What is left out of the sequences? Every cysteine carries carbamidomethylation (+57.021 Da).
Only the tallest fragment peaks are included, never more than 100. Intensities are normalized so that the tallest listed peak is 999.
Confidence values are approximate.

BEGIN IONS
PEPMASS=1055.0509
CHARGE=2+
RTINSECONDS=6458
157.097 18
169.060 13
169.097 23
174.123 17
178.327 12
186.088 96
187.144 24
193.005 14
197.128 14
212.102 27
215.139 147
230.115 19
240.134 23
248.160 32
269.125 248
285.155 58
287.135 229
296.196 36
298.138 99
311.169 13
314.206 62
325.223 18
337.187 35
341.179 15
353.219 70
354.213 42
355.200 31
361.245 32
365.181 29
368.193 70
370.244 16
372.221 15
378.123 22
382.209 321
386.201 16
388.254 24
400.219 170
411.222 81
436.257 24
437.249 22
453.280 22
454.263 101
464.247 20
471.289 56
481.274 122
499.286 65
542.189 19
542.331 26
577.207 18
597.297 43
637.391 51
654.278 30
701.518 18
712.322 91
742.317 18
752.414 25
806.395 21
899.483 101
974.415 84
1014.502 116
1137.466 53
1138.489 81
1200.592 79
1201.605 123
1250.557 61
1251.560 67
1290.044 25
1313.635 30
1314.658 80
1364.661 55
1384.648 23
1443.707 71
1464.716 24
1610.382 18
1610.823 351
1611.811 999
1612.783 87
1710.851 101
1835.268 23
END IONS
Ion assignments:
  169.06 b2-NH3
  186.09 b2
  248.16 y2
  269.13 b3-H2O
  287.14 b3
  296.20 internal TLV-H2O
  298.14 internal PAE
  314.21 internal TLV
  361.25 y3
  372.22 a4
  382.21 b4-H2O
  400.22 b4
  411.22 internal PAEL
  471.29 a5
  481.27 b5-H2O
  499.29 b5
  637.39 y5
  752.41 y6
  899.48 y7
  1014.50 y8
  1200.59 y9
  1610.82 y13
Leading candidate: GQTLVPAELWDFDYLITK [99%]
Monoisotopic mass: 2108.0830 Da | Share of listed intensity explained: 42% | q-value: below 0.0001 | Protein: glutamate--tRNA ligase (SMACR_05130, A0A8S8ZMM9) | Location: 528-545

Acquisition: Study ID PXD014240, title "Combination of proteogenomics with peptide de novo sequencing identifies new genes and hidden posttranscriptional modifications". The sample was sourced from Sordaria macrospora. Recorded for this sample: strain: R19027 (wild type); genotype: wild type; genome: PRJNA391581; material: mycelium; time: 7 days; medium: BMM liquid medium; method: trypsin digestion, pH 8. Digestion enzyme: trypsin.